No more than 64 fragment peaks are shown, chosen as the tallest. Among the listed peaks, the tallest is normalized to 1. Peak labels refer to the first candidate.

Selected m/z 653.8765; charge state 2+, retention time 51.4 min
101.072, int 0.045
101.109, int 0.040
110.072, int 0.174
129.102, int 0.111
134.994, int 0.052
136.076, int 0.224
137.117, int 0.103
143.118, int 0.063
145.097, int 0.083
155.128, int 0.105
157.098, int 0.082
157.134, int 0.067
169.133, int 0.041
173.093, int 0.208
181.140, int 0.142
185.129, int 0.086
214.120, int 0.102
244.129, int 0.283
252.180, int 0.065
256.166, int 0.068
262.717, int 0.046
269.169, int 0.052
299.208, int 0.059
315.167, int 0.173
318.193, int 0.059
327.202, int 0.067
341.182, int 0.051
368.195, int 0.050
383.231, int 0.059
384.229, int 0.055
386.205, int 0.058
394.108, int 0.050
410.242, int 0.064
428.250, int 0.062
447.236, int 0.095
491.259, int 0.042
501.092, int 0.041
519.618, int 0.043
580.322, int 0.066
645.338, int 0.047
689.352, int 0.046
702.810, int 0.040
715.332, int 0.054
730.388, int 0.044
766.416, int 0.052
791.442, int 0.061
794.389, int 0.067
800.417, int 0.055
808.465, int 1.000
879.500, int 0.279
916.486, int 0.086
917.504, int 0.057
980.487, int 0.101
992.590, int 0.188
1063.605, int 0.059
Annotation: [(181.140, "y1 +R[Label:13C(6)]"), (252.180, "y2 +A"), (808.465, "y8"), (879.500, "y9 +A"), (992.590, "y10 +L"), (173.093, "b2 +TA"), (244.129, "b3 +A"), (315.167, "b4 +A"), (428.250, "b5 +L"), (791.442, "y8-NH3"), (410.242, "b5-H2O"), (145.097, "a2"), (157.134, "internal AL-CO"), (185.129, "internal AL"), (214.120, "internal AAA"), (256.166, "internal AAL"), (327.202, "internal AAAL")]
Ranked matches:
1. TAAALAPASLTSAR[Label:13C(6)] (99%)
Mods: a heavy SILAC label on R14 | Formula: C49[13C]6H97N17O19 | Calculated mass: 1305.7348 Da | Intensity explained: 54% | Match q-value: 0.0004

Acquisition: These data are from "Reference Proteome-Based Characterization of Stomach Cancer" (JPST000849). In terms of species, the sample is from Homo sapiens. Sample details: strain: SNU-16; material: cells; health: stomach cancer; fraction: fraction 6. Peptides were produced with trypsin as the protease. Acquisition: HCD on Q Exactive.